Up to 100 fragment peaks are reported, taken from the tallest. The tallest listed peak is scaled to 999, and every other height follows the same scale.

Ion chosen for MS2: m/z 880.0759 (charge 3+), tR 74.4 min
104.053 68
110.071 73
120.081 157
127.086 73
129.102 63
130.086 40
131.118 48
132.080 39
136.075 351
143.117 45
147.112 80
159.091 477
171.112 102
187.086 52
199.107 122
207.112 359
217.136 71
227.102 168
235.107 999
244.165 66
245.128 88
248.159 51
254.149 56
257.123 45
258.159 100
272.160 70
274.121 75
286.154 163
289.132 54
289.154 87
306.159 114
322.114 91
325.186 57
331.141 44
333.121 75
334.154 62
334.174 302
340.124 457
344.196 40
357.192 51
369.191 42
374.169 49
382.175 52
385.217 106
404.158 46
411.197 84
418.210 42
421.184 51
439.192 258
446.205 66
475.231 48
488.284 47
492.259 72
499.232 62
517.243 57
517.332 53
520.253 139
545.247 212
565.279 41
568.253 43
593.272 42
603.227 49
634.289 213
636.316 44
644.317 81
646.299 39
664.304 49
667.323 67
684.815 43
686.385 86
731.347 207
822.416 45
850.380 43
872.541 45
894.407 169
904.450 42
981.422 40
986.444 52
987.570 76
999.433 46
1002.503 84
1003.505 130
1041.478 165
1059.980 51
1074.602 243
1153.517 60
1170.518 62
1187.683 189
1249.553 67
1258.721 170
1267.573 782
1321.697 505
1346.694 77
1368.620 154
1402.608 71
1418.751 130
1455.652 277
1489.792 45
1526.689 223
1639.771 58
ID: YAVWFGGSMLASTPEFYSVC(+57.02)HTK [high]
Mods: carbamidomethylation on C20
Theoretical neutral mass: 2637.2032 Da
Precursor mass error: +1.0 ppm
Cleavages seen: 18 of 22
Fragment annotation: 235.107 -> b2; 1267.573 -> y10; 159.091 -> immonium W; 207.112 -> a2; 136.075 -> immonium Y; 334.174 -> b3; 1455.652 -> y12; 439.192 -> y7-NH3^2+; 1526.689 -> y13; 634.289 -> y10^2+; 545.247 -> y4; 731.347 -> y6; 894.407 -> y7; 227.102 -> int(PE); 1041.478 -> y8; 286.154 -> int(VW); 120.081 -> immonium F; 1368.620 -> y11; 520.253 -> b4; 199.107 -> int(TP); 306.159 -> int(WF-CO); 385.217 -> y3; 171.112 -> int(AV); 258.159 -> int(VW-CO); 245.128 -> int(ML); 644.317 -> y5; 147.112 -> y1; 333.121 -> int(GGSM); 110.071 -> immonium H; 492.259 -> a4; 217.136 -> int(ML-CO); 272.160 -> int(LAS); 104.053 -> immonium M; 1249.553 -> y10-H2O; 667.323 -> b5; 129.102 -> y1-H2O; 334.154 -> int(WF); 1170.518 -> y9; 1639.771 -> y14; 254.149 -> int(LAS-H2O); 986.444 -> y18^2+; 357.192 -> int(AVW); 1059.980 -> y19^2+; 248.159 -> y2; 374.169 -> int(PEF); 999.433 -> b9; 143.117 -> int(AV-CO); 684.815 -> y11^2+; 850.380 -> b8-H2O; 981.422 -> b9-H2O; 130.086 -> y1-NH3

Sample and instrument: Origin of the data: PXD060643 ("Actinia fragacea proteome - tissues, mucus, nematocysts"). This one is from Actinia fragacea. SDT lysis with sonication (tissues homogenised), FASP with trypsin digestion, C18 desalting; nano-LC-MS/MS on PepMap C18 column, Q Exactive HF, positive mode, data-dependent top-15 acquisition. Sample conditions: material: nematocysts; extract: SDT buffer protein extract, trypsin digest. Protease for the digest: trypsin. What were the spectra measured on? Q Exactive HF.